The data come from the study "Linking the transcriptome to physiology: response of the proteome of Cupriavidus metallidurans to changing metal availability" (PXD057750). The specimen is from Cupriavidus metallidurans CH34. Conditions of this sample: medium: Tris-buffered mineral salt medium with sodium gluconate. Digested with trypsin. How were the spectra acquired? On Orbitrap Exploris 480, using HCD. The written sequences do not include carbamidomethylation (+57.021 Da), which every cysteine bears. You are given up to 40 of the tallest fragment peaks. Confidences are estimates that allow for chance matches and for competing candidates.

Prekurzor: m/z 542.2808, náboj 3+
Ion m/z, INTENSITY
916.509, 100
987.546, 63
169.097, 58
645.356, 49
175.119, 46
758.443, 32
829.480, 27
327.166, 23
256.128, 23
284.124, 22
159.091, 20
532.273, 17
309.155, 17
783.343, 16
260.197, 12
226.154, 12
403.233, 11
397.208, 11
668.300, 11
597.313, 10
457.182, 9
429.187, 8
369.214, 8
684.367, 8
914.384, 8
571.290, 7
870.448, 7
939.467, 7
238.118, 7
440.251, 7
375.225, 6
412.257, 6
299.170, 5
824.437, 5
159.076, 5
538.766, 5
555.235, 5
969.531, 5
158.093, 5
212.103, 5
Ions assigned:
mz,ion
175.12,y_1
597.31,y_5
824.44,y_7
939.47,y_8
538.77,y_9++
158.09,y_1-NH3
532.27,b_5-NH3
Proposed peptides: {"KFSSVHDNIGFFAR": 0.90}
Mods: none | Formula: C75H109N21O20 | Calculated monoisotopic mass: 1623.8158 Da | Precursor mass error: +2.9 ppm | Backbone bonds with an ion: 5 of 13 | Source protein: Methyltransferase (Rmet_2466, Q1LKI3) | Location: 139-152 | Neutral mass: 1623.821 Da